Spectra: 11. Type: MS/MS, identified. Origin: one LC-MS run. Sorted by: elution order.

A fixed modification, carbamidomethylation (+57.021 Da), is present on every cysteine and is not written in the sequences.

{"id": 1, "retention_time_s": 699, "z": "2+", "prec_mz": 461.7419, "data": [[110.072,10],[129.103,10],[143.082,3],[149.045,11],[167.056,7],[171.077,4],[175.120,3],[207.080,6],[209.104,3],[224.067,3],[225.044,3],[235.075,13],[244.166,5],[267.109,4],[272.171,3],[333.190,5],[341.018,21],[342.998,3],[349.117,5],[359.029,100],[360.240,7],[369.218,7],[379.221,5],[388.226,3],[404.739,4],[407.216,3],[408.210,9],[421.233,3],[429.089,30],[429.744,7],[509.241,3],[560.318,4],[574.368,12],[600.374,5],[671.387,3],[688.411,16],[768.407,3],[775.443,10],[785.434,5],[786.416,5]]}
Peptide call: M(ox)SNLTGRK
Estimated probability: 0.99
Monoisotopic mass: 921.4702 Da | Matched intensity: 28% | Species: Clostridioides difficile | Order not fixed by the main ion series: L4-T5, G6-K8
Fragment assignments: 688.411 is y6 | 235.075 is b2 | 574.368 is y5 | 775.443 is y7 | 129.103 is y1-H2O | 360.240 is y3 | 429.744 is precursor-CH4SO++ | 207.080 is a2 | 349.117 is b3 | 379.221 is y7-H2O++ | 171.077 is b2-CH4SO | 671.387 is y6-NH3 | 388.226 is y7++

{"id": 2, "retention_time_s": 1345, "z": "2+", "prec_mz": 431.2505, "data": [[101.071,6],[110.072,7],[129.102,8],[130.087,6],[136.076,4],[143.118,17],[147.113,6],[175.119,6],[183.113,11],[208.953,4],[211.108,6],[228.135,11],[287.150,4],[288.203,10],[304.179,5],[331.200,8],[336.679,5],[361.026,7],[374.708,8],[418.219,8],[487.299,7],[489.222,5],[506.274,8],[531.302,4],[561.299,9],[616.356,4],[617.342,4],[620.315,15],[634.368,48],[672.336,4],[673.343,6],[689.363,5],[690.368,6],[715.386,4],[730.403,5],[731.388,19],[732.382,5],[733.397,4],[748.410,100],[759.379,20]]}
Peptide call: INFRPSK
Estimated probability: 0.99
Monoisotopic mass: 860.4868 Da | Matched intensity: 60% | Species: Clostridioides difficile | Order not fixed by the main ion series: P5-S6
Fragment assignments: 748.410 is y6 | 634.368 is y5 | 731.388 is y6-NH3 | 228.135 is b2 | 418.219 is int. NFR | 129.102 is y1-H2O | 331.200 is y3 | 374.708 is y6++ | 487.299 is y4 | 211.108 is b2-NH3 | 147.113 is y1 | 130.087 is y1-NH3 | 304.179 is int. FR | 730.403 is y6-H2O | 617.342 is y5-NH3 | 715.386 is b6 | 616.356 is y5-H2O | 531.302 is b4

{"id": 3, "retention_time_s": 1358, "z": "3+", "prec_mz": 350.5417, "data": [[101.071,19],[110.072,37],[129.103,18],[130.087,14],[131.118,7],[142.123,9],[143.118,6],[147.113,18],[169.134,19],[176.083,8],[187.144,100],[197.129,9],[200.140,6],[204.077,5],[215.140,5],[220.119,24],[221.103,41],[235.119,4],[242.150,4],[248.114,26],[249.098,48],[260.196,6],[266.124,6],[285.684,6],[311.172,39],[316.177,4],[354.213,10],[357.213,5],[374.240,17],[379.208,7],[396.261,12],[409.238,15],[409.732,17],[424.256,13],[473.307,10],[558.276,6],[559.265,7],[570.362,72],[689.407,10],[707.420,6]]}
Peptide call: TIQHPVNIK
Estimated probability: 0.99
Monoisotopic mass: 1048.6029 Da | Matched intensity: 63% | Species: Clostridioides difficile | Order not fixed by the main ion series: T1-I2
Fragment assignments: 187.144 is a2 | 570.362 is y5 | 311.172 is int. PVN | 110.072 is imm H | 101.071 is imm Q | 129.103 is y1-H2O | 147.113 is y1 | 374.240 is y3 | 409.732 is y7-NH3++ | 130.087 is y1-NH3 | 424.256 is int. PVNI | 354.213 is y6++ | 473.307 is y4 | 197.129 is b2-H2O | 379.208 is int. IQH | 707.420 is y6 | 285.684 is y5++ | 260.196 is y2 | 266.124 is int. QH | 215.140 is b2 | 357.213 is y3-NH3 | 242.150 is int. IQ | 235.119 is int. HP

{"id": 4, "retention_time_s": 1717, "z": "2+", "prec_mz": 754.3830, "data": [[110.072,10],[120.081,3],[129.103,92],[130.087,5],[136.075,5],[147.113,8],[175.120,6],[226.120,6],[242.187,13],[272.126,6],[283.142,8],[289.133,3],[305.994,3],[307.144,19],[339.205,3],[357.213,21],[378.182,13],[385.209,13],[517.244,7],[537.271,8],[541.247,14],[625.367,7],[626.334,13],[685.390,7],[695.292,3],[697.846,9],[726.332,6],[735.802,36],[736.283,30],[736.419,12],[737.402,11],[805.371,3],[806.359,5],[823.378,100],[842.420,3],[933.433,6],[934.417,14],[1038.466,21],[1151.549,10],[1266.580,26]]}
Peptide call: LKDLSQPGQYACK
Estimated probability: 0.99
Monoisotopic mass: 1506.7501 Da | Matched intensity: 71% | Species: Clostridioides difficile | Order not fixed by the main ion series: S5-Q6, G8-Q9
Fragment assignments: 823.378 is y7 | 129.103 is y1-H2O | 1266.580 is y11 | 1038.466 is y9 | 357.213 is b3 | 307.144 is y2 | 541.247 is y4 | 934.417 is y8-NH3 | 242.187 is b2 | 378.182 is y3 | 1151.549 is y10 | 697.846 is y12++ | 147.113 is y1 | 283.142 is int. QPG | 517.244 is int. PGQYA | 685.390 is b6 | 726.332 is y6 | 226.120 is int. QP | 806.359 is y7-NH3 | 130.087 is y1-NH3 | 136.075 is imm Y | 339.205 is b3-H2O | 289.133 is y2-H2O

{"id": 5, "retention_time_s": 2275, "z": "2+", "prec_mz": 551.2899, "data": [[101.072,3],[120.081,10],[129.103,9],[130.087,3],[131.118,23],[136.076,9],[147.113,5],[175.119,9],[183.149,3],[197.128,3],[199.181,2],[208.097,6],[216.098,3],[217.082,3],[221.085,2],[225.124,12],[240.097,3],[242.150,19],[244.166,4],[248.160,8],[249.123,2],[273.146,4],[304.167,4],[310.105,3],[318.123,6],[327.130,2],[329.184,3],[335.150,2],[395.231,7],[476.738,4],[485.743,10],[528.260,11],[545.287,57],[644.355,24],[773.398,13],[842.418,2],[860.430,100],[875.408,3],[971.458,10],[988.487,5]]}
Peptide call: IQSEVPICR
Estimated probability: 0.99
Monoisotopic mass: 1100.5648 Da | Matched intensity: 73% | Species: Clostridioides difficile | Order not fixed by the main ion series: P6-I7
Fragment assignments: 860.430 is y7 | 545.287 is y4 | 644.355 is y5 | 242.150 is b2 | 773.398 is y6 | 225.124 is b2-NH3 | 528.260 is y4-NH3 | 485.743 is y8-H2O++ | 971.458 is y8-NH3 | 175.119 is y1 | 318.123 is y2-NH3 | 988.487 is y8 | 273.146 is y4++ | 329.184 is b3 | 217.082 is int. SE | 101.072 is imm Q | 216.098 is int. QS | 197.128 is int. VP | 335.150 is y2 | 842.418 is y7-H2O

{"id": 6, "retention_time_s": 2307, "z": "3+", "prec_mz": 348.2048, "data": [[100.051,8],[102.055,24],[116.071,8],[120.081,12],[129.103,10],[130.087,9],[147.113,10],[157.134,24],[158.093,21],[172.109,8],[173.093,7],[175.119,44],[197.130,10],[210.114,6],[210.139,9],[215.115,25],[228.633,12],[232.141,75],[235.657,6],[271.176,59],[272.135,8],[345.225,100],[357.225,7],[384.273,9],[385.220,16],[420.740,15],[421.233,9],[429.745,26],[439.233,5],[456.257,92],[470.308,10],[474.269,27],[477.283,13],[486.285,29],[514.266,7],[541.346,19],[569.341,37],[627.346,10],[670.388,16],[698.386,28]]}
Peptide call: ALRDLEIGR
Estimated probability: 0.99
Monoisotopic mass: 1041.5931 Da | Matched intensity: 77% | Species: Clostridioides difficile | Order not fixed by the main ion series: R3-D4
Fragment assignments: 345.225 is y3 | 456.257 is b4 | 232.141 is y2 | 175.119 is y1 | 569.341 is b5 | 486.285 is y8++ | 698.386 is b6 | 474.269 is y4 | 429.745 is y7++ | 215.115 is y2-NH3 | 102.055 is imm E | 157.134 is a2 | 158.093 is y1-NH3 | 541.346 is a5 | 670.388 is a6 | 385.220 is int. LRD | 420.740 is y7-H2O++ | 477.283 is y8-H2O++ | 228.633 is b4++ | 421.233 is y7-NH3++ | 272.135 is int. RD | 514.266 is int. RDLE | 439.233 is b4-NH3

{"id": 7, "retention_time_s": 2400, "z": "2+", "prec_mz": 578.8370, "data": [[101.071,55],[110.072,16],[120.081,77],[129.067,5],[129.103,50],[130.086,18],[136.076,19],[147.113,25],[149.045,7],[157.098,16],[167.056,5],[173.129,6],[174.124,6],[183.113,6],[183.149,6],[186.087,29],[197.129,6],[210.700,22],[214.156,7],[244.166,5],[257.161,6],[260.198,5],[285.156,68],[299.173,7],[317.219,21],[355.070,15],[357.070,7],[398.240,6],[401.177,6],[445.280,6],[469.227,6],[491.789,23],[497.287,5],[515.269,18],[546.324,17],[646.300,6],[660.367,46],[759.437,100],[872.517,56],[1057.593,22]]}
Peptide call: VGQIVNTQGLK
Estimated probability: 0.99
Monoisotopic mass: 1155.6612 Da | Matched intensity: 70% | Species: Clostridioides difficile | Order not fixed by the main ion series: none
Fragment assignments: 759.437 is y7 | 285.156 is b3 | 872.517 is y8 | 101.071 is imm Q | 129.103 is a2 | 660.367 is y6 | 186.087 is int. GQ | 147.113 is y1 | 491.789 is y9-H2O++ | 1057.593 is y10 | 317.219 is y3 | 130.086 is y1-NH3 | 546.324 is y5 | 157.098 is b2 | 299.173 is int. GQI | 398.240 is b4 | 445.280 is y4 | 257.161 is a3 | 401.177 is int. NTQG | 260.198 is y2

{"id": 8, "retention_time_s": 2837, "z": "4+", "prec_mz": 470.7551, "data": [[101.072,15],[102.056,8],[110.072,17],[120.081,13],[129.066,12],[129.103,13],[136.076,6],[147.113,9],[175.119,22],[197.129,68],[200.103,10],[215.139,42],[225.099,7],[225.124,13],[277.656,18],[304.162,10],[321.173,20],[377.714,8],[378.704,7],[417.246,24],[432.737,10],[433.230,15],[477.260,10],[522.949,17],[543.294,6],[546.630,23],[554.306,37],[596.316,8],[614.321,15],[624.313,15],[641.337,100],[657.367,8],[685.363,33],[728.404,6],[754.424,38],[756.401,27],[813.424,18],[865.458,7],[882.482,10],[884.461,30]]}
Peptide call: ELAGDRITAAQISHIER
Estimated probability: 0.99
Monoisotopic mass: 1878.9912 Da | Matched intensity: 65% | Species: Clostridioides difficile | Order not fixed by the main ion series: E1-L2, G4-A9
Fragment assignments: 641.337 is y5 | 215.139 is a2 | 754.424 is y6 | 554.306 is y4 | 417.246 is y3 | 546.630 is y15+++ | 175.119 is y1 | 321.173 is y5++ | 277.656 is y4++ | 522.949 is y14+++ | 110.072 is imm H | 624.313 is b6-H2O | 101.072 is imm Q | 433.230 is y7-NH3++ | 225.124 is b2-H2O | 129.066 is int. AG | 882.482 is y7 | 432.737 is y7-H2O++ | 304.162 is y2 | 200.103 is int. AQ | 477.260 is y8++ | 377.714 is y6++ | 102.056 is a1 | 225.099 is int. SH | 865.458 is y7-NH3

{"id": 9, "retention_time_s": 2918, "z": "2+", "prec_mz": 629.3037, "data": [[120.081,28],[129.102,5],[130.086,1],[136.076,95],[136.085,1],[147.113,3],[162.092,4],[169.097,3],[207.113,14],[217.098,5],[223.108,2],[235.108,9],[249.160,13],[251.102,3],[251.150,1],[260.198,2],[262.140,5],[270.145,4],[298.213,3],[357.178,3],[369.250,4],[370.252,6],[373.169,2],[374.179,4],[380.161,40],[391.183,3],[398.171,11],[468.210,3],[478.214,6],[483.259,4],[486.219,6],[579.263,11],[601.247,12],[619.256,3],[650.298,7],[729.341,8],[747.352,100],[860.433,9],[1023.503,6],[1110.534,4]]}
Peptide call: FSYIPATSEDK
Estimated probability: 0.99
Monoisotopic mass: 1256.5925 Da | Matched intensity: 90% | Species: Clostridioides difficile | Order not fixed by the main ion series: none
Fragment assignments: 747.352 is y7 | 136.076 is imm Y | 380.161 is b3-H2O | 120.081 is imm F | 207.113 is a2 | 601.247 is int. PATSED | 579.263 is y5 | 398.171 is b3 | 235.108 is b2 | 860.433 is y8 | 729.341 is y7-H2O | 650.298 is y6 | 478.214 is y4 | 1023.503 is y9 | 486.219 is int. PATSE | 217.098 is b2-H2O | 262.140 is y2 | 129.102 is y1-H2O | 270.145 is int. PAT | 374.179 is y7++ | 1110.534 is y10 | 391.183 is y3 | 169.097 is int. PA | 251.102 is int. SY | 147.113 is y1 | 357.178 is int. PATS | 223.108 is int. SY-CO | 373.169 is y3-H2O | 130.086 is y1-NH3

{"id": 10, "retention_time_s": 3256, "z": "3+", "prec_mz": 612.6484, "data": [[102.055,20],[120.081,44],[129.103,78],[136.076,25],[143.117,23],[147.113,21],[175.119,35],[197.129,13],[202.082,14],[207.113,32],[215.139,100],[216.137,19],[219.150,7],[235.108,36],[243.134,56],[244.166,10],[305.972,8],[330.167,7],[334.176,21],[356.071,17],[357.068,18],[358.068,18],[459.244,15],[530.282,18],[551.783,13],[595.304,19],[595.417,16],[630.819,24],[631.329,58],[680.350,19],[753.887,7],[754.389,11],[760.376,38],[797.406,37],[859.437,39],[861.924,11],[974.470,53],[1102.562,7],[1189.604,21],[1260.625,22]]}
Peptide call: LESFVASKDVETAFHR
Estimated probability: 0.99
Monoisotopic mass: 1834.9214 Da | Matched intensity: 73% | Species: Clostridioides difficile | Order not fixed by the main ion series: F14-H15
Fragment assignments: 215.139 is a2 | 631.329 is y5 | 243.134 is b2 | 974.470 is y8 | 120.081 is imm F | 859.437 is y7 | 760.376 is y6 | 797.406 is y14++ | 235.108 is int. SF | 175.119 is y1 | 207.113 is int. SF-CO | 630.819 is y11++ | 1260.625 is y11 | 334.176 is int. SFV | 1189.604 is y10 | 102.055 is imm E | 595.304 is y10++ | 680.350 is y12++ | 530.282 is y4 | 459.244 is y3 | 551.783 is y9++ | 861.924 is y15++ | 754.389 is y13++ isotope | 1102.562 is y9 | 753.887 is y13++ | 330.167 is b3

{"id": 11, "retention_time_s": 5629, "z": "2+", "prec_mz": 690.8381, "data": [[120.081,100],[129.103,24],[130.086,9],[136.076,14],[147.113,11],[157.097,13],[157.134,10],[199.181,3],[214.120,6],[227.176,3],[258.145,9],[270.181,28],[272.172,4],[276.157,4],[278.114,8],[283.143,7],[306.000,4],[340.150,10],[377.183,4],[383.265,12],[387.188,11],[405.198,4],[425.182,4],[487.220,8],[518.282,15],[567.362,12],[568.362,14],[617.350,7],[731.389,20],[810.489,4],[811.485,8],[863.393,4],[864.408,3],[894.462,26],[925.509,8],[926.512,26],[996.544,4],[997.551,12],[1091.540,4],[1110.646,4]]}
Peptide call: (pyro)-QDLFYNVLEEK
Estimated probability: 0.99
Monoisotopic mass: 1379.6609 Da | Matched intensity: 62% | Species: Clostridioides difficile | Order not fixed by the main ion series: Q1-L3
Fragment assignments: 120.081 is imm F | 894.462 is y7 | 129.103 is y1-H2O | 731.389 is y6 | 518.282 is y4 | 136.076 is imm Y | 147.113 is y1 | 387.188 is y3-H2O | 340.150 is b3 | 258.145 is y2-H2O | 130.086 is y1-NH3 | 278.114 is int. YN | 487.220 is b4 | 617.350 is y5 | 214.120 is int. NV | 276.157 is y2 | 405.198 is y3 | 377.183 is int. YNV | 863.393 is b7 | 425.182 is int. FYN

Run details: Species sampled: Clostridioides difficile 630. Protein cleavage by trypsin. The fragmentation method was HCD, and the measurements were made on Q Exactive HF.